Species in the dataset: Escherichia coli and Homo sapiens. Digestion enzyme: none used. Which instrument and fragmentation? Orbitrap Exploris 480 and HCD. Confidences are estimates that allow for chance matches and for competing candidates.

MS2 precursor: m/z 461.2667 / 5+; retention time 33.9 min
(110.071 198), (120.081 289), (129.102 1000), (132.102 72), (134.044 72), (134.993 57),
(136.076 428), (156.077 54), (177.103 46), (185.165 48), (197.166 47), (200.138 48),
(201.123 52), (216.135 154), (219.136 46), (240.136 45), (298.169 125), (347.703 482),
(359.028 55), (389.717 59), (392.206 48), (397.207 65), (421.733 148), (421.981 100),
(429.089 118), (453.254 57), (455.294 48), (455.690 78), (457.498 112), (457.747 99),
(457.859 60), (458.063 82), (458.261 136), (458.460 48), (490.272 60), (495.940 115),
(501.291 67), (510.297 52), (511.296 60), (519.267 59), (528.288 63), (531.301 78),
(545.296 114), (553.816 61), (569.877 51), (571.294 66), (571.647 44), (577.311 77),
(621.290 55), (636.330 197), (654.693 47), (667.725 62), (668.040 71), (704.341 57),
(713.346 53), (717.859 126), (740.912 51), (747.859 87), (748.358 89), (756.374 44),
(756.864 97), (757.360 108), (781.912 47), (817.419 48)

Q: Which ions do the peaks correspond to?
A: y(5)²⁺ (347.703), imm. Y (136.076), imm. H (110.071), y(10)²⁺ (636.330), precursor-NH3⁵⁺ M+2 (458.261), y(11)²⁺ (717.859), y(13)³⁺ (545.296), precursor-NH3⁵⁺ M+1 (458.063), precursor-NH3⁵⁺ (457.859), y(8)²⁺ (519.267), y(2)-H2O (201.123), y(9)³⁺ (392.206), precursor-NH3⁵⁺ M+3 (458.460), y(13)²⁺ (817.419), y(16)³⁺ (654.693), y(12)²⁺ (781.912), y(2) (219.136)

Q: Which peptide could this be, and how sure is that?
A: KLVSKIAKYPHVEDYRRTV
Estimated probability: 0.99
Other contenders: none close

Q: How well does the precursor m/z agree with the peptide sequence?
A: The theoretical value, m/z 461.2664, yields a relative error of +0.6 ppm.

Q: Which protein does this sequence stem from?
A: Proteasome activator complex subunit 3 (PSME3, P61289, Homo sapiens), residues 188 to 206.

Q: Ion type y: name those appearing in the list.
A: y2, y5, y8, y9, y10, y11, y12, y13 and y16.

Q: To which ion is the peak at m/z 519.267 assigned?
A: The annotation at m/z 519.267 is y(8)²⁺, which stands for the last 8 residues (VEDYRRTV), charge 2+.